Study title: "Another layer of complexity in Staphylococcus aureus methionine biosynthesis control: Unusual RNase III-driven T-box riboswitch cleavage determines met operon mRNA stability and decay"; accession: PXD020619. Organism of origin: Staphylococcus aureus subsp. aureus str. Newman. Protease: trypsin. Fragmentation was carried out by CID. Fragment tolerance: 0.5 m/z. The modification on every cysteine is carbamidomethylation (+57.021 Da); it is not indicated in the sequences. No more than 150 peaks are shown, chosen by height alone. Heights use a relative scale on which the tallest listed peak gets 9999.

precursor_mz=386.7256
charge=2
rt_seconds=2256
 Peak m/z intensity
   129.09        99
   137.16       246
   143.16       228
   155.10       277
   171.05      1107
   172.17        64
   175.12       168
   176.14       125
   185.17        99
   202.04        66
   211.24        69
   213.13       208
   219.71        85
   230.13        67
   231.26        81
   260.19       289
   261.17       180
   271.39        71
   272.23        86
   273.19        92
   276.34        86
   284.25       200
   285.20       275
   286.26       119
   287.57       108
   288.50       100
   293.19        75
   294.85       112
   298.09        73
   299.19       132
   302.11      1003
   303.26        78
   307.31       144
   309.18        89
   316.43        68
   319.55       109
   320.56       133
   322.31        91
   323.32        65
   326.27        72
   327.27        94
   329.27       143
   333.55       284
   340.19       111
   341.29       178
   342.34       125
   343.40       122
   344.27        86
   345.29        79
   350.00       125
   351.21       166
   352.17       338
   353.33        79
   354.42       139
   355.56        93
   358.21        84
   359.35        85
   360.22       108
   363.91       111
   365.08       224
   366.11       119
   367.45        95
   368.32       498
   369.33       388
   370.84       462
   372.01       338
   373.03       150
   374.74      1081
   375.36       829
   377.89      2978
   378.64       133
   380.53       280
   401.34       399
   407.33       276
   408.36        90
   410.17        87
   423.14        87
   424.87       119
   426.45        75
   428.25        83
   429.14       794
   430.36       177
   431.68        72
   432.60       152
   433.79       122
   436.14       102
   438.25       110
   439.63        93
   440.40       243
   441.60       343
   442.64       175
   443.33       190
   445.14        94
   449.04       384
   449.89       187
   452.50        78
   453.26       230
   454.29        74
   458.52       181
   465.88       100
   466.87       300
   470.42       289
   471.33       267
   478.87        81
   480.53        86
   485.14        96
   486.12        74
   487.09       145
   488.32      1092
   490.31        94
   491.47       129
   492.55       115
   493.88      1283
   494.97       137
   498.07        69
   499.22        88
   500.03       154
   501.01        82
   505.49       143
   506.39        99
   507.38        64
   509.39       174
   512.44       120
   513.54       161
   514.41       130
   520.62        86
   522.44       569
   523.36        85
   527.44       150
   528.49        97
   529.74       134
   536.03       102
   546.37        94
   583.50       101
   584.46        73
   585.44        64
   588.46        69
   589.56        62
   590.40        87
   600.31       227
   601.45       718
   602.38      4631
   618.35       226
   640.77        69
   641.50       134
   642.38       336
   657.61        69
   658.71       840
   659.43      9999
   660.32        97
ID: IGNSVFK[+8.0142]
Reliability: very high
Also possible: none
Error: -0.5 ppm
Explained intensity: 52%
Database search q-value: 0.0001
From protein: Uncharacterized protein (NWMN_0948, A0A0H3KFN5)
Position in protein: 15-21
Residues whose order the peaks leave open: none
Ion assignments:
m/z 155.10: y1+
m/z 302.11: y2+
m/z 401.34: y3+
m/z 488.32: y4+
m/z 602.38: y5+
m/z 659.43: y6+
m/z 171.05: b2+
m/z 618.35: b6+
m/z 137.16: y1-H2O+
m/z 284.25: y2-H2O+
m/z 470.42: y4-H2O+
m/z 642.38: y6-NH3+
m/z 453.26: b5-H2O+
m/z 600.31: b6-H2O+
m/z 601.45: b6-NH3+
m/z 143.16: a2+
m/z 377.89: precursor-H2O++
m/z 454.29: b5-H2O+ 13C
m/z 660.32: y6+ 13C